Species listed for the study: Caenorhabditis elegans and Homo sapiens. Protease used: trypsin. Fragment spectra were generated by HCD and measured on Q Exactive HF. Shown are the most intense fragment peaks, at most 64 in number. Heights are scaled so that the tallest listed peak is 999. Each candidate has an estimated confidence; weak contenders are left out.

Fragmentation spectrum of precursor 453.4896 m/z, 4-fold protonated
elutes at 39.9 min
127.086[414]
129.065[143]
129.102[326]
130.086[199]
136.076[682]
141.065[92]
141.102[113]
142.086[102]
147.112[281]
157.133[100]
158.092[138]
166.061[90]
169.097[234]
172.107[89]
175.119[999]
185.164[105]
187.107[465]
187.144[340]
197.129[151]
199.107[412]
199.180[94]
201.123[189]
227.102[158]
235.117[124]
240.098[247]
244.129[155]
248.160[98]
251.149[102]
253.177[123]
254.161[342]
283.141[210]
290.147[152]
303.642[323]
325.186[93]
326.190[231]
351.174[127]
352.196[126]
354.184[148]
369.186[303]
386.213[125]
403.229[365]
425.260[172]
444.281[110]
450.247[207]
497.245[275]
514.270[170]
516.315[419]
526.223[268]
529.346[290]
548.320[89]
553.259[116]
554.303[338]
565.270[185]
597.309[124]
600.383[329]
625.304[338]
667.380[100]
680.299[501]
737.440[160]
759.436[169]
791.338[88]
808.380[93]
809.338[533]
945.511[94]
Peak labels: 175.119 -> y1 +R, 290.147 -> y2 +D, 403.229 -> y3 +I, 516.315 -> y4 +I, 759.436 -> y6 +GK(cm), 945.511 -> y8 +GE, 254.161 -> b2 +RP, 369.186 -> b3 +D, 497.245 -> b4 +Q, 625.304 -> b5 +Q, 158.092 -> y1-NH3, 351.174 -> b3-H2O, 597.309 -> a5
Proposed peptide: RPDQQLQGEGK(cm)IIDR (prob. 75%); or something unlisted (prob. 25%)
Measured neutral mass: 1809.929 Da